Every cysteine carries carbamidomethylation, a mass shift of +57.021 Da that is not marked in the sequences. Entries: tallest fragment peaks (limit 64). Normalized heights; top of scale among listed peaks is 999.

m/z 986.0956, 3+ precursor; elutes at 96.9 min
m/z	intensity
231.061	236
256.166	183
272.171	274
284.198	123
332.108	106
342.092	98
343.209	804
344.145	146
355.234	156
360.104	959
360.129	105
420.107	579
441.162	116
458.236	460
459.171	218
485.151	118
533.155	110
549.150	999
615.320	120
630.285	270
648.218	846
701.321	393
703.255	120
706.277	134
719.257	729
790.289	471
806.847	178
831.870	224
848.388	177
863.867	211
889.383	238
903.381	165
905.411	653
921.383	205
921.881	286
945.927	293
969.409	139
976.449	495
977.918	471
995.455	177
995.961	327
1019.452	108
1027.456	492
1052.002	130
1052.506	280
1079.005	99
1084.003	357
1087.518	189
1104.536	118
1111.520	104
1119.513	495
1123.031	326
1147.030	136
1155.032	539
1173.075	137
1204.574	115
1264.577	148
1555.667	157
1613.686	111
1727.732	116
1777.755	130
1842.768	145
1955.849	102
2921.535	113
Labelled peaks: {"y2 +PR": 272.171, "y3 +A": 343.209, "y4 +D": 458.236, "y6 +GD": 630.285, "y7 +A": 701.321, "y8 +F": 848.388, "y9 +G": 905.411, "y10 +A": 976.449, "y11 +K": 1104.536, "y12 +C": 1264.577, "y15 +SGM(+15.99)": 1555.667, "y16 2+ +G": 806.847, "y17 2+ +N": 863.867, "y18 2+ +D": 921.383, "y19 2+ +I": 977.918, "y20 2+ +V": 1027.456, "y21 2+ +L": 1084.003, "y22 2+ +A": 1119.513, "y23 2+ +A": 1155.032, "y24 2+ +V": 1204.574, "b3 +(+42.01)-M(+15.99)DD": 420.107, "b4 +E": 549.150, "b5 +V": 648.218, "b6 +A": 719.257, "b7 +A": 790.289, "b8 +L": 903.381, "y11-NH3": 1087.518, "y17-CH4SO 2+": 831.870, "y18-CH4SO": 1777.755, "y18-CH4SO 2+": 889.383, "y19-CH4SO 2+": 945.927, "y19-NH3 2+": 969.409, "y20-CH4SO 2+": 995.455, "y21-CH4SO 2+": 1052.002, "y23-CH4SO 2+": 1123.031, "b4-CH4SO": 485.151, "internal-DD": 231.061, "internal-AAL": 256.166, "internal-ALV": 284.198, "internal-DDE-H2O": 342.092, "internal-DEV": 344.145, "internal-VAAL": 355.234, "internal-DDE": 360.104, "internal-DDEV": 459.171, "y18 2+ isotope": 921.881, "y20-CH4SO 2+ isotope": 995.961, "y21-CH4SO 2+ isotope": 1052.506}
Putative peptide: (+42.01)-M(+15.99)DDEVAALVIDNGSGM(+15.99)CKAGFAGDDAPR [99%]
PTMs: acetylation on the N-terminus, oxidation on M1 and oxidation on M16 | Calculated monoisotopic mass: 2955.2685 Da | Precursor mass error: -1.2 ppm | Share of listed intensity explained: 89% | Bonds covered: 21 of 27 | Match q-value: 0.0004 | Precursor neutral mass: 2955.265 Da | Residues the ladder does not order: M1-D3, S14-M16, G23-D24, P27-R28

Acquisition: Species in the dataset: Homo sapiens and Doryteuthis pealeii. Cleavage enzyme: trypsin. Measured on Orbitrap Exploris 480 (HCD).